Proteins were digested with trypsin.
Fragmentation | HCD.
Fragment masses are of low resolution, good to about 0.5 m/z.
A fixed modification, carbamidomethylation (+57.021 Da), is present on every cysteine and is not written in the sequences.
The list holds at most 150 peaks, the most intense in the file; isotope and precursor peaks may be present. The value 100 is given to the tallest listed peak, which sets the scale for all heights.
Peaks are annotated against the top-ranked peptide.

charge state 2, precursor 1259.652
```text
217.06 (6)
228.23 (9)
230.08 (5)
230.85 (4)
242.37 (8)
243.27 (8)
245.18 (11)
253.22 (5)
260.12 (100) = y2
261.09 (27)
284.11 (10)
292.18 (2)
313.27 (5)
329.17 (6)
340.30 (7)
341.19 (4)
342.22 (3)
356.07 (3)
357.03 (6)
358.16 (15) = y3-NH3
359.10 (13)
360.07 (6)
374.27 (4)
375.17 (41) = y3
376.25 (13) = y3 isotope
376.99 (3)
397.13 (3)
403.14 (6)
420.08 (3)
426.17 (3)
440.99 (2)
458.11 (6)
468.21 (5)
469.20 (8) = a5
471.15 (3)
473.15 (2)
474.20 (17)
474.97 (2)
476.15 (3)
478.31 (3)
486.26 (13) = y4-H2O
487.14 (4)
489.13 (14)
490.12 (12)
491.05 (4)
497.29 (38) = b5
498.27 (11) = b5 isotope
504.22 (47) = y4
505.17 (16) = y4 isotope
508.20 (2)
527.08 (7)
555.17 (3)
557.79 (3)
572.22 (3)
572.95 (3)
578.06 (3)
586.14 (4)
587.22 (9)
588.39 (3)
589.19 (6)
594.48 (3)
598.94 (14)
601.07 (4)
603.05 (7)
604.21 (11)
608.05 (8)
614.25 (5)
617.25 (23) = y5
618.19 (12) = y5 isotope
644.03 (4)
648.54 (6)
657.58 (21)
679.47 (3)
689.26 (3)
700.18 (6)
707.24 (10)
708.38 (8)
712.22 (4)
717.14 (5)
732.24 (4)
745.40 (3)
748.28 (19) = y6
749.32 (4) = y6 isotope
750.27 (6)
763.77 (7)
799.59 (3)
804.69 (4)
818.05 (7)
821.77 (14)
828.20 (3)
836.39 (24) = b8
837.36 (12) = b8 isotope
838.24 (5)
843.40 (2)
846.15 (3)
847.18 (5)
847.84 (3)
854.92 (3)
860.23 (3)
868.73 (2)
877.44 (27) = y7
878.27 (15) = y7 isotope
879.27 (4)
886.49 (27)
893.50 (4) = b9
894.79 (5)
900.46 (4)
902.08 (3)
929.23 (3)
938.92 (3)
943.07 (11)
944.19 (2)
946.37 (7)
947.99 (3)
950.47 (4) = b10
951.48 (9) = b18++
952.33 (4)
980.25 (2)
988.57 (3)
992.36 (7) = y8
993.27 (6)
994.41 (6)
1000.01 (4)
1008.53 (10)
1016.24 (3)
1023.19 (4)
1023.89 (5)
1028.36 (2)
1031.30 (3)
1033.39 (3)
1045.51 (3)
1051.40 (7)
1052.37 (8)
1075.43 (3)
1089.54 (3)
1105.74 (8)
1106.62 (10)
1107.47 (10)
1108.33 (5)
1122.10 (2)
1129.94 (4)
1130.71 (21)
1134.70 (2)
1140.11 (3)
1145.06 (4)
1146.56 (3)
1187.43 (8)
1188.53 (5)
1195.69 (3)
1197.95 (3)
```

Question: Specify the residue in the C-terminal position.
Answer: That is lysine (K).

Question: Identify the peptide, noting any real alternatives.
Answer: GGLLRPIEGGTYVVNDEMIEDLK, secure, 99%

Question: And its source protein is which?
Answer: Probable butyrate kinase (buk, P54532), residues 81 to 103.

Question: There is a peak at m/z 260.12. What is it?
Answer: At m/z 260.12: y2, corresponding to the last 2 residues (LK), charge 1+.

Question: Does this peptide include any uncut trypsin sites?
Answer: No missed sites.